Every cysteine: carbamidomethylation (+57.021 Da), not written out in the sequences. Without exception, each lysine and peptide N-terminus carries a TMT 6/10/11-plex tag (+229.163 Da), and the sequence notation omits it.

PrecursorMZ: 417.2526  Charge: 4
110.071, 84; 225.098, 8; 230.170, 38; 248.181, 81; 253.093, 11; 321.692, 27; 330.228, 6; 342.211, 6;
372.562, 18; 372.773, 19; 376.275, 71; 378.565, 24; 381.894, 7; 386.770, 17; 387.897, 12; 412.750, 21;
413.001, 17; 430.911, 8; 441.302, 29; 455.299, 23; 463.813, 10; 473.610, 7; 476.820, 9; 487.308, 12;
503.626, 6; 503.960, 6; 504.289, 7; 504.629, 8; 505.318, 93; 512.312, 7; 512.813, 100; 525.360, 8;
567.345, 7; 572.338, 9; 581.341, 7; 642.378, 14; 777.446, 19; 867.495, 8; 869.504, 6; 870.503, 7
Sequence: IELPTQLHEK
Conf.: high, 90%
Modified residues: only the fixed ones | Calculated mass: 1664.9867 Da | Precursor mass error: -3.2 ppm | Matched intensity: 45% | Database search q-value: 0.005 | Precursor neutral mass: 1664.981 Da | Order taken from the database: I1-L7
Marked peaks: imm. H = 110.071, tag ion = 230.170, y(3)^2 = 321.692, y(1) = 376.275, p-18^4 = 412.750, p-17^4 = 413.001, y(2)-18 = 487.308, y(2) = 505.318, b(8)-18^2 = 572.338, b(8)^2 = 581.341, y(3) = 642.378

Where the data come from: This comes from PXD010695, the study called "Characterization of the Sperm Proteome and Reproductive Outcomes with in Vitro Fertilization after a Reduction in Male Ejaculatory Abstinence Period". Source organism: Homo sapiens. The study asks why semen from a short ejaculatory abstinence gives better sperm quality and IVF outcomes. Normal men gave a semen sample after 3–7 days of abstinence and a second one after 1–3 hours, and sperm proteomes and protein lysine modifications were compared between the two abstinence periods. Sample details: material: sperm from semen; clinical group: normal. Proteins were digested with trypsin. Tandem mass spectra were obtained on Orbitrap Fusion by means of HCD fragmentation.